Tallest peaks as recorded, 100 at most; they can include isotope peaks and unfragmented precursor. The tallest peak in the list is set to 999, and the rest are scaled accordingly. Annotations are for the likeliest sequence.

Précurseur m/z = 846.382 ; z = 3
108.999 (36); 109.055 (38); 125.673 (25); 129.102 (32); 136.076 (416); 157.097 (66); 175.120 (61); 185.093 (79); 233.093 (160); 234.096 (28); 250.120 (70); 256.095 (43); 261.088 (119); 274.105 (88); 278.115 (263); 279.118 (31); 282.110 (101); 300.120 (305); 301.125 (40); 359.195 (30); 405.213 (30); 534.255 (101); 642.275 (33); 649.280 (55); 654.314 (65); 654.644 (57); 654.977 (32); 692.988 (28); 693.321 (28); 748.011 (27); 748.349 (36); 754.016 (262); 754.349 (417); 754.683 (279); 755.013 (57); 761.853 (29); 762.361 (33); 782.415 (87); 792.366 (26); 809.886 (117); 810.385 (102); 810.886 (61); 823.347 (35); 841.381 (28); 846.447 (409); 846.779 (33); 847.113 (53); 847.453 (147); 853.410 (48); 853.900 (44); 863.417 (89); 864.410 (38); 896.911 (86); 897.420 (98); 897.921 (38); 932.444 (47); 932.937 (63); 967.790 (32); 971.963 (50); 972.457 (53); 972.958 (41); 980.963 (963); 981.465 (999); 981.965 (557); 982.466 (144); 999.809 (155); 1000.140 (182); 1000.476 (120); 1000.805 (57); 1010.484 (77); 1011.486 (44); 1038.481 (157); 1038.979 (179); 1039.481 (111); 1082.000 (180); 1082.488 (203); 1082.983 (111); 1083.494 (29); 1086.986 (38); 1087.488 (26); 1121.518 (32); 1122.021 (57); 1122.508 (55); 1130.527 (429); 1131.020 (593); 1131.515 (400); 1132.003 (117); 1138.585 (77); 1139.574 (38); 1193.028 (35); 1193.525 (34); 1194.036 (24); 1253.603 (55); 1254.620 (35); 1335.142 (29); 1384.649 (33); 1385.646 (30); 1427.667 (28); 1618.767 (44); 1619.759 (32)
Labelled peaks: 175.120 is y1 +R, 405.213 is y3 +TE, 534.255 is y4 +E, 649.280 is y5 +D, 762.361 is y6 +L, 863.417 is y7 +T, 1010.484 is y8 +F, 1138.585 is y9 +K, 1253.603 is y10 +D, 1384.649 is y11 +M, 1618.767 is y13 +PH, 809.886 is y13 2+, 853.410 is y14 2+ +S, 896.911 is y15 2+ +S, 932.444 is y16 2+ +A, 980.963 is y17 2+ +P, 1038.481 is y18 2+ +D, 1082.000 is y19 2+ +S, 1130.527 is y20 2+ +P, 754.016 is y20 3+, 278.115 is b2 +YN, 971.963 is y17-H2O 2+, 1121.518 is y20-H2O 2+, 1122.021 is y20-NH3 2+, 261.088 is b2-NH3, 250.120 is a2, 157.097 is internal PS-CO, 185.093 is internal PS, 282.110 is internal PSD-H2O, 300.120 is internal PSD, 136.076 is imm(Y), 279.118 is b2 iso1, 301.125 is internal PSD iso1, 754.349 is y20 3+ iso1, 754.683 is y20 3+ iso2, 755.013 is y20 3+ iso3, 810.385 is y13 2+ iso1, 810.886 is y13 2+ iso2, 897.420 is y15 2+ iso1, 897.921 is y15 2+ iso2, 972.457 is y17-H2O 2+ iso1, 972.958 is y17-H2O 2+ iso2, 981.465 is y17 2+ iso1, 981.965 is y17 2+ iso2, 982.466 is y17 2+ iso3, 1011.486 is y8 iso1, 1038.979 is y18 2+ iso1, 1039.481 is y18 2+ iso2, 1131.020 is y20 2+ iso1, 1131.515 is y20 2+ iso2, 1385.646 is y11 iso1, 1619.759 is y13 iso1
Suggested sequence: YNPSDPASSPHMDKFTLDETER, 99%
Mods: none | Calculated mass: 2536.1176 Da | Share of listed intensity explained: 74% | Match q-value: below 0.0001 | Precursor neutral mass: 2536.124 Da

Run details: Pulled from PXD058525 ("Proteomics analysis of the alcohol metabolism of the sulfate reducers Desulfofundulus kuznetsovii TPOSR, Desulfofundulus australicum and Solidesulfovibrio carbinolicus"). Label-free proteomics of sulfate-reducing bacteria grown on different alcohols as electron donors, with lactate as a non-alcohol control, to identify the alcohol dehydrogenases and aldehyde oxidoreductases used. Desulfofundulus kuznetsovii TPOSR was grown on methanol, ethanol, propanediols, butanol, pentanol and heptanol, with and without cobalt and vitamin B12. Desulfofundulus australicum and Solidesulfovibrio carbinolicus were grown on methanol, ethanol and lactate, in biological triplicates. Recorded for this sample: material: cells; genotype: wild type; treatment: electron donor: methanol; dose: 20 mM; medium: sulfate basal medium with cobalt and vitamin B12; time: mid-exponential phase. Enzymatic digestion was performed using trypsin. How were the spectra acquired? On Orbitrap Exploris 480, using HCD.